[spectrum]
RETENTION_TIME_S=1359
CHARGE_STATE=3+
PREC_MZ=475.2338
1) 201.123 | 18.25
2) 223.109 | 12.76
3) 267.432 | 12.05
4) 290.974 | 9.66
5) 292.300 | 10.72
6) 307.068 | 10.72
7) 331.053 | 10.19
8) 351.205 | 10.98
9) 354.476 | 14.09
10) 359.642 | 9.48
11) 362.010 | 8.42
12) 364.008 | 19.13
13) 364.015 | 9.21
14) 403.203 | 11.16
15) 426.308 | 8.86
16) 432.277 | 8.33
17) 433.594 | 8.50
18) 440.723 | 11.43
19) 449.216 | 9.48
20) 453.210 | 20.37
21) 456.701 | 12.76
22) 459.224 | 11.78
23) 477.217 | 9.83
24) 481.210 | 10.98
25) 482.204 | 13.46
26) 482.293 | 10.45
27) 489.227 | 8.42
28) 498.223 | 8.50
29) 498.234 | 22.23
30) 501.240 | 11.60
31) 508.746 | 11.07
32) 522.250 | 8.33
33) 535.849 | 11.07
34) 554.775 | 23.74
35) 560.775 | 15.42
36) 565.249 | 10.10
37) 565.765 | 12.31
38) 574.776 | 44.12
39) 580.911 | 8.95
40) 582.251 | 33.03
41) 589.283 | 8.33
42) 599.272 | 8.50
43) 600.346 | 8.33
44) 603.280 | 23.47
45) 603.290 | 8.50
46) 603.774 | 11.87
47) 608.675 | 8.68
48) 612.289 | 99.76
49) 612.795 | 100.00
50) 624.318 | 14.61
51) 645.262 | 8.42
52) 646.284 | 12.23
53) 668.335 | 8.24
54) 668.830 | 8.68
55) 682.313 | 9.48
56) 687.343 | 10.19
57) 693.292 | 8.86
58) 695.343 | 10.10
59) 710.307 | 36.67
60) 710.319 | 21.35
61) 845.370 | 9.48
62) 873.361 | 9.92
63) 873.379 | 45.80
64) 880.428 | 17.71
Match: SIDIDHTQYKFG (prob. 99%)
Molecular formula: C64H94N16O21
Theoretical neutral mass: 1422.6779 Da
Error: +1.1 ppm
Cleavages seen: 7 of 11
Order taken from the database: H6-Y9, F11-G12
Fragment annotation: 223.109 (y2), 351.205 (y3), 880.428 (y7), 440.723 (y7 2+), 498.234 (y8 2+), 554.775 (y9 2+), 612.289 (y10 2+), 668.830 (y11 2+), 201.123 (b2), 489.227 (y8-H2O 2+), 603.280 (y10-H2O 2+), 603.774 (y10-NH3 2+), 482.204 (internal DHTQ), 612.795 (y10 2+ isotope)

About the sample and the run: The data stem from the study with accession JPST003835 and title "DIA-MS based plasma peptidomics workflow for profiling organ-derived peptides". Species: Mus musculus. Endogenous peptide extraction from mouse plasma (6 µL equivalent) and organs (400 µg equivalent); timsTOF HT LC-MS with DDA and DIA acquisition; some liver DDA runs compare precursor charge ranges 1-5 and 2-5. Recorded for this sample: material: muscle; extract: endogenous peptide extract. No protease step here; the peptides were measured undigested. Instrument for these spectra: timsTOF HT.